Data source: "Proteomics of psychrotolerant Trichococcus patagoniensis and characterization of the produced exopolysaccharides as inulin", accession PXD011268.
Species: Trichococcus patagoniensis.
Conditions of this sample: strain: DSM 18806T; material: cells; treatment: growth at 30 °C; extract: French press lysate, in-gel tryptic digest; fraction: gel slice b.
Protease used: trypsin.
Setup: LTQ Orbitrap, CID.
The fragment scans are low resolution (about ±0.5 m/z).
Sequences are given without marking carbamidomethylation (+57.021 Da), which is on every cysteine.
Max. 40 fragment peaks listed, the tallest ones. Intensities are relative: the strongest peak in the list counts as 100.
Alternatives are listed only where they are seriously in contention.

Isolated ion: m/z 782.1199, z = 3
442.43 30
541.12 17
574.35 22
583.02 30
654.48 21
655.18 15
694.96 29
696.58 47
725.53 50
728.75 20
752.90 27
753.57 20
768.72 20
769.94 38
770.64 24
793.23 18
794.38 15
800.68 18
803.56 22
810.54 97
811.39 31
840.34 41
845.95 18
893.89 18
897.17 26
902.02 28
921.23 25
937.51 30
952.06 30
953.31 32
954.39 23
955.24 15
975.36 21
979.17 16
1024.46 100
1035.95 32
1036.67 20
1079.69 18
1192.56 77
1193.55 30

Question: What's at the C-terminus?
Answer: Arginine, symbol R.

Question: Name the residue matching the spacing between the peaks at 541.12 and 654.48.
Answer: The gap equals 113.36 and corresponds to leucine or isoleucine (L/I), which has a residue mass of 113.08.

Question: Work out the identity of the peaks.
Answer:
541.12	y5
583.02	b5
654.48	y6
696.58	b13(2+)
725.53	y7
752.90	b14(2+)
793.23	b7
810.54	b15(2+)
840.34	y8
845.95	b16(2+)
921.23	b8
952.06	b18(2+)
953.31	y9
954.39	y9 isotope
1024.46	y10
1192.56	b11
1193.55	b11 isotope

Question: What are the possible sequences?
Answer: [Gln->pyro-Glu]-QSVREPLQTGLKALDALVPIGR 0.99